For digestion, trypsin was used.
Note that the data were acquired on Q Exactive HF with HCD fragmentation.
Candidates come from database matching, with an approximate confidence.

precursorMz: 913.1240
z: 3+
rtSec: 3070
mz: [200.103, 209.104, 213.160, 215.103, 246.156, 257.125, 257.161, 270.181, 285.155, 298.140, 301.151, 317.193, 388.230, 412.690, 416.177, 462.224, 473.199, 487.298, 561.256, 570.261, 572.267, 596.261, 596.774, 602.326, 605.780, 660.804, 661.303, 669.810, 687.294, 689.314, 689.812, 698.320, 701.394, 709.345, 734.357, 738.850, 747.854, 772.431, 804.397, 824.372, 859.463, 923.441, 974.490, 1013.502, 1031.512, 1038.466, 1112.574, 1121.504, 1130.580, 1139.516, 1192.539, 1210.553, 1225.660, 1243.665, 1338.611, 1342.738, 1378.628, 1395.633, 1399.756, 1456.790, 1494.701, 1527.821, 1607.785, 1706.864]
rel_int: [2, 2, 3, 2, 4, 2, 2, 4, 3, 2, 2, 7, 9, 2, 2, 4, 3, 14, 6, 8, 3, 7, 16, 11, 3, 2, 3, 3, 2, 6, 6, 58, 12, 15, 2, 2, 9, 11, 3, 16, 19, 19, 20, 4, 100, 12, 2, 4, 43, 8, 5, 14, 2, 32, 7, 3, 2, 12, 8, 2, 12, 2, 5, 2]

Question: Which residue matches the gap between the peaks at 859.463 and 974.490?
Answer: The distance between the peaks is 115.027, which fits the residue mass of aspartate (D), 115.027.

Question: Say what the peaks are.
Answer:
200.103	internal AQ
209.104	b(2)
213.160	internal VL
215.103	internal DV
246.156	y(2)
257.125	internal AQG
270.181	internal GVL
285.155	internal QGV
301.151	internal TAQ
317.193	y(3)
388.230	y(4)
412.690	b(7)²⁺
416.177	internal DTAQ
462.224	b(8)²⁺
487.298	y(5)
561.256	b(10)-H2O²⁺
570.261	b(10)²⁺
596.261	b(5)
596.774	b(11)-H2O²⁺
602.326	y(6)
605.780	b(11)²⁺
660.804	b(12)-H2O²⁺
661.303	b(12)-H2O²⁺ M+1
669.810	b(12)²⁺
689.314	b(13)-H2O²⁺
689.812	b(13)-NH3²⁺
698.320	b(13)²⁺
701.394	y(7)
709.345	b(6)
738.850	b(14)-H2O²⁺
747.854	b(14)²⁺
772.431	y(8)
804.397	b(15)²⁺
824.372	b(7)
859.463	y(9)
923.441	b(8)
974.490	y(10)
1013.502	y(11)-H2O
1031.512	y(11)
1038.466	b(9)
1112.574	y(12)-H2O
1121.504	b(10)-H2O
1130.580	y(12)
1139.516	b(10)
1192.539	b(11)-H2O
1210.553	b(11)
1225.660	y(13)-H2O
1243.665	y(13)
1338.611	b(12)
1342.738	y(14)
1395.633	b(13)
1399.756	y(15)
1494.701	b(14)
1527.821	y(16)
1607.785	b(15)
1706.864	b(16)

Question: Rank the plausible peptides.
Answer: HAC[Carbamidomethyl]NLLDVDTAQGVLVGDSAVDVAAAR (confidence 99%)

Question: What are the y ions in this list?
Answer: y2, y3, y4, y5, y6, y7, y8, y9, y10, y11, y12, y13, y14, y15 and y16.

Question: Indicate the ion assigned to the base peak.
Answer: m/z 1031.512 corresponds to y(11), i.e. the last 11 residues (GDSAVDVAAAR), charge 1+.

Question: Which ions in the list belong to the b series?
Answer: b2, b5, b6, b7, b8, b9, b10, b11, b12, b13, b14, b15 and b16.